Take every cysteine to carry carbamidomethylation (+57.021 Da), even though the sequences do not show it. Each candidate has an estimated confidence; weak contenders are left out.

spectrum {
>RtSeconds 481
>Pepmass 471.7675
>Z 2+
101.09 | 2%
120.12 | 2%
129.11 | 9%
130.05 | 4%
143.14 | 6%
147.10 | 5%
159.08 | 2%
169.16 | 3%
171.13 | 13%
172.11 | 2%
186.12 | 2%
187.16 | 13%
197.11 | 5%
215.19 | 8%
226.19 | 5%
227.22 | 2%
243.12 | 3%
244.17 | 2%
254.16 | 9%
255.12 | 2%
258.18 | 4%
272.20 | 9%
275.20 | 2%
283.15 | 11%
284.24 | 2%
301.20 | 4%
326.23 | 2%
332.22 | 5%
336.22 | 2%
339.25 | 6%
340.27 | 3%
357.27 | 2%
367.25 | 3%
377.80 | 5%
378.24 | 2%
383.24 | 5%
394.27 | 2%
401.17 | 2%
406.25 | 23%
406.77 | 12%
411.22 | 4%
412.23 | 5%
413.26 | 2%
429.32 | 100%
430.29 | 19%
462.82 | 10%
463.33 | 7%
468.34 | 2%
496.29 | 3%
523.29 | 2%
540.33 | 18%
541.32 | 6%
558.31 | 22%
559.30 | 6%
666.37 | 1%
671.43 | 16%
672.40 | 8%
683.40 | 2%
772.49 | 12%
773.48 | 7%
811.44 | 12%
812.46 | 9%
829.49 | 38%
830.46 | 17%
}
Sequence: LGTLEPGQK [secure, 99%]
Modified residues: none | Calculated monoisotopic mass: 941.5182 Da | Bonds covered: 8 of 8 | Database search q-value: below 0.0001 | Protein match: Multifunctional fusion protein (rpo1C, A9A460) | Location: 52-60 | Precursor neutral mass: 941.520 Da
Peak annotations: 429.32 y4 | 829.49 y8 | 406.25 y8-H2O++ | 558.31 y5 | 430.29 y4 iso1 | 540.33 y5-H2O | 830.46 y8 iso1 | 671.43 y6 | 171.13 b2 | 772.49 y7 | 811.44 y8-H2O | 462.82 prec-H2O++ | 272.20 b3 | 254.16 b3-H2O | 129.11 y1-H2O | 215.19 y4++ | 672.40 y6 iso1 | 773.48 y7 iso1 | 559.30 y5 iso1 | 143.14 a2 | 412.23 y4-NH3 | 147.10 y1 | 332.22 y3 | 258.18 y2-NH3 | 496.29 b5-H2O | 367.25 b4-H2O | 357.27 a4 | 275.20 y2 | 413.26 y4-NH3 iso1

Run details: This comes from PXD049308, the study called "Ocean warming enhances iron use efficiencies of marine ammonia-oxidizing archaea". organism=Nitrosopumilus maritimus SCM1. Proteins were proteolysed with trypsin. Tandem mass spectra were obtained on Orbitrap Fusion. The fragment scans are low resolution (about ±0.5 m/z).